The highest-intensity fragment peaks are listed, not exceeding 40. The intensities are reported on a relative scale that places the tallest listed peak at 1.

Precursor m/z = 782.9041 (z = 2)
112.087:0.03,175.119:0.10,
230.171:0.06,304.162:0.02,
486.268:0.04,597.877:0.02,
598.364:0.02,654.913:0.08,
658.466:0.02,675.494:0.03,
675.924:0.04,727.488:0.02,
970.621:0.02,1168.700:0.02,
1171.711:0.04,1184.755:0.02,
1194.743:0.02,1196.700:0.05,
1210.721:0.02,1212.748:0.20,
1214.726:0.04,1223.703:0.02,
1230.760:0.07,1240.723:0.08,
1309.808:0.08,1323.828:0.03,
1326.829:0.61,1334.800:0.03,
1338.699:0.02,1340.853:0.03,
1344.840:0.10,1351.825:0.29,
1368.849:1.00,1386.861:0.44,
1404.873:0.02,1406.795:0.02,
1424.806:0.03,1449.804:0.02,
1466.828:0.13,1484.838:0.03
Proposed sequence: (+229.16)-AK(+229.16)S(+79.97)RS(+79.97)LER [fairly high, 90%]
PTMs: a TMT 6/10/11-plex tag on the N-terminus, a TMT 6/10/11-plex tag on K2, phosphorylation on S3 and phosphorylation on S5
Formula: C54[13C]8H113N17[15N]2O23P2
Calculated monoisotopic mass: 1563.7941 Da
Precursor mass error: -0.3 ppm
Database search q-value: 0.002
Source protein: Serine/threonine-protein kinase PRP4 homolog (PRP4K, Q13523)
Organism: Homo sapiens
Observed mass: 1563.794 Da
Order taken from the database: A1-K2, S3-L6
Explained peaks:
112.09  immonium R-NH3
175.12  y1
230.17  tag ion
304.16  y2
486.27  y4-H3PO4
658.47  b2
727.49  b3-H3PO4

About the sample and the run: The sample was prepared from Homo sapiens. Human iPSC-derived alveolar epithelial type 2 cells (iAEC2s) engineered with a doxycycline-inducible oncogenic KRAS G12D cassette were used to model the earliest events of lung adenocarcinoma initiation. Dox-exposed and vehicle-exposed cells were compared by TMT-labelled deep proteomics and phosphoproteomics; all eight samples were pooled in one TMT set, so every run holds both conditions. Conditions of this sample: strain: iPSC line with NKX2-1 GFP and SFTPC tdTomato reporters; material: iPSC-derived alveolar epithelial type 2 cells; genotype: doxycycline-inducible KRAS G12D in AAVS1; extract: phosphopeptide enrichment; tmt mix: doxycycline vs vehicle. Proteins were subjected to digestion with trypsin. The measurements were made on Q Exactive HF-X. Peaks come from MaxQuant's processed lists, in which most multiply charged fragments are given as 1+.